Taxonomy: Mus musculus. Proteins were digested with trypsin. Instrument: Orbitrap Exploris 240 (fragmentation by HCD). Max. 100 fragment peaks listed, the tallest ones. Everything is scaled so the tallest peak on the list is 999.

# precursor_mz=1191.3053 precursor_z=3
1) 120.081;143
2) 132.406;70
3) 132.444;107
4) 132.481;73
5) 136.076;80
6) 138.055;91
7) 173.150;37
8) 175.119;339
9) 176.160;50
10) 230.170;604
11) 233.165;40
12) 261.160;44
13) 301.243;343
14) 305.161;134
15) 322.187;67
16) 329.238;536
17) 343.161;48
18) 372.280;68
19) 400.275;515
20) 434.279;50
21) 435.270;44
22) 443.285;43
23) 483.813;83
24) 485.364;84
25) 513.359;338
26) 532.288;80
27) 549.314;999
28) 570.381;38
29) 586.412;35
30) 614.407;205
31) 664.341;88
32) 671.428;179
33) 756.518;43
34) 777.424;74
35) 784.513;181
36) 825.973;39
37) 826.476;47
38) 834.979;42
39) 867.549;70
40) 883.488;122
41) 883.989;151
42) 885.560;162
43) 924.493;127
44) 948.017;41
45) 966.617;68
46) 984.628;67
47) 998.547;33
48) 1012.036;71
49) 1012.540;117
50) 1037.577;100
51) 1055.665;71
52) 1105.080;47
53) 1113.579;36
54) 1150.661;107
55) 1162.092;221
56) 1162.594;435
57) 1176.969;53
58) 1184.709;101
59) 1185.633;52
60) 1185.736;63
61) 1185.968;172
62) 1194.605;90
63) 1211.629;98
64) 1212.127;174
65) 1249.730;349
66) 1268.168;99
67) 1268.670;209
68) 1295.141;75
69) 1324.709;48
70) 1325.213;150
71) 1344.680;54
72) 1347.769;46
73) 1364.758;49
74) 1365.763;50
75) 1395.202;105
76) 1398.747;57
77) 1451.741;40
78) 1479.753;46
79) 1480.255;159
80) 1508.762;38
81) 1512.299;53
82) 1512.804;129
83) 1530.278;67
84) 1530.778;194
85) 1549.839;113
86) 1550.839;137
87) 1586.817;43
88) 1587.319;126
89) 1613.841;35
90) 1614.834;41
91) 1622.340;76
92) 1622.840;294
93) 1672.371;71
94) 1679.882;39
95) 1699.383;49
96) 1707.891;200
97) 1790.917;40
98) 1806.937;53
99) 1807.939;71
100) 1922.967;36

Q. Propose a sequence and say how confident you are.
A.
#1 [TMT6plex]-VALTGLTVAEYFRDQEGQDVLLFIDNIFR: 0.99

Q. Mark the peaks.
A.
120.081,Imm-F
136.076,Imm-Y
175.119,y1
230.170,tag ion
233.165,int(LF-CO)
261.160,int(LF)
301.243,a1
305.161,y2-NH3
322.187,y2
329.238,b1
343.161,int(QDV)
372.280,a2
400.275,b2
435.270,y3
485.364,a3
513.359,b3
532.288,y4-NH3
549.314,y4
586.412,a4
614.407,b4
664.341,y5
671.428,b5
756.518,a6
777.424,y6
784.513,b6
825.973,b13^2
826.476,b13^2 13C
867.549,b7-H2O
883.488,b14^2
883.989,b14^2 13C
885.560,b7
924.493,y7
966.617,b8-H2O
984.628,b8
1012.036,b16^2
1012.540,b16^2 13C
1037.577,y8
1055.665,b9
1150.661,y9
1162.092,b19^2
1162.594,b19^2 13C
1184.709,b10
1185.633,parent-NH3^3
1185.968,parent-NH3^3 13C
1194.605,y19^2
1211.629,b20^2
1212.127,b20^2 13C
1249.730,y10
1268.168,b21^2
1268.670,b21^2 13C
1324.709,b22^2
1347.769,b11
1364.758,y11
1365.763,y11 13C
1479.753,y25^2
1512.299,b25^2
1512.804,b25^2 13C
1530.278,y26^2
1530.778,y26^2 13C
1549.839,y13
1550.839,y13 13C
1586.817,y27^2
1587.319,y27^2 13C
1622.340,y28^2
1699.383,b28^2
1806.937,y15
1807.939,y15 13C

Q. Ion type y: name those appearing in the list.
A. y1, y2, y3, y4, y5, y6, y7, y8, y9, y10, y11, y13, y15, y19, y25, y26, y27 and y28.

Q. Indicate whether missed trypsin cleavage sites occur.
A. Number missed: 1, directly after R13.

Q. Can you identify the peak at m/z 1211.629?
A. That's b20^2 at m/z 1211.629, in other words the first 20 residues (VALTGLTVAEYFRDQEGQDV), charge 2+.

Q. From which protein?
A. ATP synthase F(1) complex catalytic subunit beta, mitochondrial (Atp5f1b, P56480), residues 282 to 310.